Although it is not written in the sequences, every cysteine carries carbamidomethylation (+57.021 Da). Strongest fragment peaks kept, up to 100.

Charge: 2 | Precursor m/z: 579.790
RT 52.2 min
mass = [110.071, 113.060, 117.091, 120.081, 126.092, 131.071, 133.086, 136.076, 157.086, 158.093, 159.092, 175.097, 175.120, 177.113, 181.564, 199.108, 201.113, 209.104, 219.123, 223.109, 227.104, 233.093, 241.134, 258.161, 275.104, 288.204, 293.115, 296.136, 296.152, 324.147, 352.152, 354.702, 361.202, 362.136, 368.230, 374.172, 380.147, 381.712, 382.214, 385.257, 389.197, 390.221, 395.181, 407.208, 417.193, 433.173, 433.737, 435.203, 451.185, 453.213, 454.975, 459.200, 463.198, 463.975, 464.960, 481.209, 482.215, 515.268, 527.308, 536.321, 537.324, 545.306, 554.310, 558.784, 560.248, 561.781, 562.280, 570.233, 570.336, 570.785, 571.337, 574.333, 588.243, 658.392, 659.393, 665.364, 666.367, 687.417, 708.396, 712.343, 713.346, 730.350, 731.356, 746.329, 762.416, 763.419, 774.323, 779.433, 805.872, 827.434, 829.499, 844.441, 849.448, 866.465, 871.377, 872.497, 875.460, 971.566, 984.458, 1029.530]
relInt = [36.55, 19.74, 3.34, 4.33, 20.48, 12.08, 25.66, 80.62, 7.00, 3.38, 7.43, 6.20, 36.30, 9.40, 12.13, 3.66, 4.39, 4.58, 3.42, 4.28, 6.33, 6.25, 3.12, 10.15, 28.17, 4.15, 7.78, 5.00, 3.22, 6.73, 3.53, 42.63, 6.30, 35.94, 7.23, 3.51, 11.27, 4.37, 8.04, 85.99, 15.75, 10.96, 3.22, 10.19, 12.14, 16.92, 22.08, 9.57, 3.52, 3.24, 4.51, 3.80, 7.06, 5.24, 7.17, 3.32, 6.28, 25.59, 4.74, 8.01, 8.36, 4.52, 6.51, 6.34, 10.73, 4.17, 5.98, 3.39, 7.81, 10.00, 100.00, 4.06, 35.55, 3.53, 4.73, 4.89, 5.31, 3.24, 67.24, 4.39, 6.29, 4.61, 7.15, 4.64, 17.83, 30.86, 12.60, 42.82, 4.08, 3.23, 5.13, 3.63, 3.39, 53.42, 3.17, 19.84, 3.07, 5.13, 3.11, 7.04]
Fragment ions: y1 +R = 175.120, y2 +L = 288.204, y3 +P = 385.257, y4 +W = 571.337, y5 +H = 708.396, y5++ = 354.702, y6 +A = 779.433, y6++ = 390.221, y7 +S = 866.465, y7++ = 433.737, y8 +Y = 1029.530, y8++ = 515.268, b2 +(+42.01)-SY = 293.115, b3 +S = 380.147, b4 +A = 451.185, b5 +H = 588.243, b6 +W = 774.323, b7 +P = 871.377, b8 +L = 984.458, y1-NH3 = 158.093, y3-NH3 = 368.230, y4-NH3 = 554.310, b2-H2O = 275.104, b3-H2O = 362.136, b4-H2O = 433.173, b5-H2O = 570.233, a3 = 352.152, a5 = 560.248, a6 = 746.329, prec-H2O++ = 570.785, internal AH = 209.104, internal SAH = 296.136, internal HW-CO = 296.152, internal HW = 324.147, internal AHW = 395.181, internal YSAH = 459.200, internal SAHW = 482.215, imm(H) = 110.071, imm(Y) = 136.076, imm(W) = 159.092
Best hit: (+42.01)-SYSAHWPLR
Match confidence: 0.90
Competing matches: none close
Modified residues: acetylation on the N-terminus | Chemical formula: C54H75N15O14 | Theoretical neutral mass: 1157.5618 Da | Share of listed intensity explained: 65% | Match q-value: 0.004 | Species: Saccharomyces cerevisiae | Precursor neutral mass: 1157.565 Da | Residues whose order the peaks leave open: none

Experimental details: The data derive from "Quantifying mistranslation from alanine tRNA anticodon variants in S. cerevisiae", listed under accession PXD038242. The biological source of the sample is Saccharomyces cerevisiae. Sample conditions: material: cells; medium: medium lacking leucine and uracil. The protease here was trypsin. The instrument in this experiment was Orbitrap Eclipse; ions were fragmented by HCD.